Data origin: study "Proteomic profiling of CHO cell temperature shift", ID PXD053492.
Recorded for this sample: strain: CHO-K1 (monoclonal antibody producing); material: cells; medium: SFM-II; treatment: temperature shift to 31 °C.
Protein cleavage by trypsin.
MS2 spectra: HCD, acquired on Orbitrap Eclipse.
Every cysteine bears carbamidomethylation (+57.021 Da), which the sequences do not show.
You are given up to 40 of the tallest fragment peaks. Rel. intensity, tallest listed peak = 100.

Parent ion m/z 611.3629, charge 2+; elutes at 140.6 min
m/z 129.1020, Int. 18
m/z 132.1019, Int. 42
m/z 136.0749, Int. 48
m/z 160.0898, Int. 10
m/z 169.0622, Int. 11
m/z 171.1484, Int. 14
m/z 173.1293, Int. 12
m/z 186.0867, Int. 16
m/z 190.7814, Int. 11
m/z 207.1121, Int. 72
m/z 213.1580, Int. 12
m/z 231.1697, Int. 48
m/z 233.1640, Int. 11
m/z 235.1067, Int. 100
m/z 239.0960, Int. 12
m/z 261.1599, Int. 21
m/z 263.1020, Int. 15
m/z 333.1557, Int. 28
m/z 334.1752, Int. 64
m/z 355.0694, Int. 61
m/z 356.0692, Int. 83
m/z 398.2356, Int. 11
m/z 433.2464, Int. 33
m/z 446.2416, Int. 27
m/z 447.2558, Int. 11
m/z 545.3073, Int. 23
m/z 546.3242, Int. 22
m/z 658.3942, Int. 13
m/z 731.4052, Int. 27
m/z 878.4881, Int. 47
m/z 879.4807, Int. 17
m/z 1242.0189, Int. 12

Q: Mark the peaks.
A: [(132.1019, "y1 +L"), (231.1697, "y2 +V"), (235.1067, "b2 +AY"), (334.1752, "b3 +V"), (433.2464, "b4 +V"), (546.3242, "b5 +L"), (731.4052, "b7 +GQ"), (878.4881, "b8 +F"), (213.1580, "y2-18"), (207.1121, "a2"), (186.0867, "GQ internal"), (233.1640, "FL-28 internal"), (261.1599, "FL internal"), (333.1557, "GQF internal"), (398.2356, "VLGQ internal"), (446.2416, "LGQF internal"), (136.0749, "imm(Y)")]

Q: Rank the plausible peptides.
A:
1. AYVVLGQFLVL [high]

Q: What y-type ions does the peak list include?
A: y1 and y2.

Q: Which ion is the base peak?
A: m/z 235.1067, ion b2, the first 2 residues (AY), charge 1+.

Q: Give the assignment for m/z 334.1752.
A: The signal at m/z 334.1752 corresponds to b3, namely the first 3 residues (AYV), charge 1+.

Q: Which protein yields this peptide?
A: Barrier-to-autointegration factor (Banf1, G3I2F5), residues 42 to 52 (shared; other genes: 1).